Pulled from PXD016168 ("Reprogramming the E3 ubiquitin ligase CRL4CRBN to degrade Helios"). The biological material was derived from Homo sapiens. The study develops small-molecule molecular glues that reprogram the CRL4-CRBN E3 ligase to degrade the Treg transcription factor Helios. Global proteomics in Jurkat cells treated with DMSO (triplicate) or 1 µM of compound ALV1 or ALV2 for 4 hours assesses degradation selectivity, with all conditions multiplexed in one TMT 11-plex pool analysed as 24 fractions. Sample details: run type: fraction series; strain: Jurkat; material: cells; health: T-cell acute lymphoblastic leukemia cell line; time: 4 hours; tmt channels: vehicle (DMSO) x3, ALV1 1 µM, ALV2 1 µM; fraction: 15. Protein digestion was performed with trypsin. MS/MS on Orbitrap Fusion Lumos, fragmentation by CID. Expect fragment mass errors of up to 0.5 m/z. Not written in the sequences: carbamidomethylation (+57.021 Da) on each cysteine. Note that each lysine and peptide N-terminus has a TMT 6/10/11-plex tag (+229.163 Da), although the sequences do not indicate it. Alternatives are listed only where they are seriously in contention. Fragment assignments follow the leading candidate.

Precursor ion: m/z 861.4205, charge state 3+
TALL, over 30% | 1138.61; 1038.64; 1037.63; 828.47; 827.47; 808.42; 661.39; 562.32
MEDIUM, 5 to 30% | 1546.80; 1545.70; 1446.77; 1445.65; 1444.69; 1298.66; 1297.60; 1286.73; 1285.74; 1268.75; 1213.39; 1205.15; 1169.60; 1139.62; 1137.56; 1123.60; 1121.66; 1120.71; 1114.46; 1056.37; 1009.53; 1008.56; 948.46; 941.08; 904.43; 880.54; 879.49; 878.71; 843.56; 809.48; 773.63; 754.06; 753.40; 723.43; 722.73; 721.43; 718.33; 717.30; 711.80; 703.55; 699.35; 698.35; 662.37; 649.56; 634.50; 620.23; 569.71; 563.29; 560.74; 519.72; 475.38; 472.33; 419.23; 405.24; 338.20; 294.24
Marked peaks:
338.20,y2
475.38,y3
562.32,y4
661.39,y5
808.42,y6
879.49,y7
1008.56,y8
1137.56,y9
1297.60,y10
649.56,y10++
1444.69,y11
722.73,y11++
1545.70,y12
773.63,y12++
878.71,y14++
1056.37,y17++
472.33,b2
698.35,b4
827.47,b5
1037.63,b7
1138.61,b8
1285.74,b9
1445.65,b10
634.50,b9-H2O++
843.56,b12-H2O++
569.71,y9++ or b8++
1120.71,y18++ or b8-H2O
563.29,y4 isotope
662.37,y5 isotope
699.35,b4 isotope
828.47,b5 isotope
880.54,y7 isotope
1009.53,y8 isotope
1038.64,b7 isotope
1139.62,b8 isotope
1446.77,b10 isotope
Sequences that fit:
* IEPEEPITFCEEAFVSHYR (99%)
Calculated mass: 2581.2362 Da | Precursor mass error: +1.4 ppm | Matched intensity: 75% | Source protein: DENN domain-containing protein 1A (DENND1A, Q8TEH3) | Location: 329-347 | Species: Homo sapiens | Measured neutral mass: 2581.240 Da | Residues whose order the peaks leave open: I1-E2, P3-E4, P6-I7, Y18-R19